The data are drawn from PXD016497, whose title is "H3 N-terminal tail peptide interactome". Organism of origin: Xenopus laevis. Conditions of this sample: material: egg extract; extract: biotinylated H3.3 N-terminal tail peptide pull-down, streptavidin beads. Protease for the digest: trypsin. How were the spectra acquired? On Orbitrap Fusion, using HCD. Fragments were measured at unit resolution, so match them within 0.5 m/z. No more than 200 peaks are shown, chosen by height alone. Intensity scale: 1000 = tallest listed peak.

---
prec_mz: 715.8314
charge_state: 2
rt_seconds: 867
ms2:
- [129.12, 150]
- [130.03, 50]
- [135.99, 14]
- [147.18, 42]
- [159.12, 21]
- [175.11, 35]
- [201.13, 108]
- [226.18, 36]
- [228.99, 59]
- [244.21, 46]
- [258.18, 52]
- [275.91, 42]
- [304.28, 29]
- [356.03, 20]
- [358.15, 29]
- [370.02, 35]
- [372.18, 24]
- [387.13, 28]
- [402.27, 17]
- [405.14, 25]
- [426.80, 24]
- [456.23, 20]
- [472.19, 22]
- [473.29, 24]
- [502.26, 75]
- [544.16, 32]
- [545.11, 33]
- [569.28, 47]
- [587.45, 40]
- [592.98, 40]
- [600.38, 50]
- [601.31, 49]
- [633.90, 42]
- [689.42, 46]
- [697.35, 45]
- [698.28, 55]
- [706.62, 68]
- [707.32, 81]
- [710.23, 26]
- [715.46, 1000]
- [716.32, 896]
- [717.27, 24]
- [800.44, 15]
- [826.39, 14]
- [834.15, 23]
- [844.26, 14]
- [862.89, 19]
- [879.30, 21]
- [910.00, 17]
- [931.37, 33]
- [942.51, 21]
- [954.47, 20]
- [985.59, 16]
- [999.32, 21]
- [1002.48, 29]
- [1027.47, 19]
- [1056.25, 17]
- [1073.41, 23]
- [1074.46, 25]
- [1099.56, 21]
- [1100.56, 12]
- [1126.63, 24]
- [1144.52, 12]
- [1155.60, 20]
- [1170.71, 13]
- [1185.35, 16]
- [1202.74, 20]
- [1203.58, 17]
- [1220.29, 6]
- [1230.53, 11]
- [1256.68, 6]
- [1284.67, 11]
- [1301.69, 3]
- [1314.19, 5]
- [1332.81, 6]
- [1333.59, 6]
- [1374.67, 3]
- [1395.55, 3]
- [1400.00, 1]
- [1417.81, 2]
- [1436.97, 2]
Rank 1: DLEAANQHFEEK
Certainty: 0.99
Mods: none | Bonds covered: 9 of 11 | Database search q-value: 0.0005 | Protein match: Myosin-9 (myh9.S, A0A1L8GGP5) | Protein positions: 1393-1404 | Taxon: Xenopus laevis | Observed mass: 1429.648 Da | Residues whose order the peaks leave open: D1-L2, N6-Q7
Fragment ions: 129.12 [y1-H2O], 201.13 [a2], 706.62 [p-H2O²⁺], 228.99 [b2], 689.42 [y5], 147.18 [y1], 275.91 [y2], 931.37 [y7], 1002.48 [y8], 358.15 [b3], 387.13 [y3-H2O], 405.14 [y3], 1073.41 [y9], 472.19 [a5], 879.30 [b8], 1155.60 [b10], 1202.74 [y10], 1203.58 [y10+i], 1284.67 [b11], 1256.68 [a11]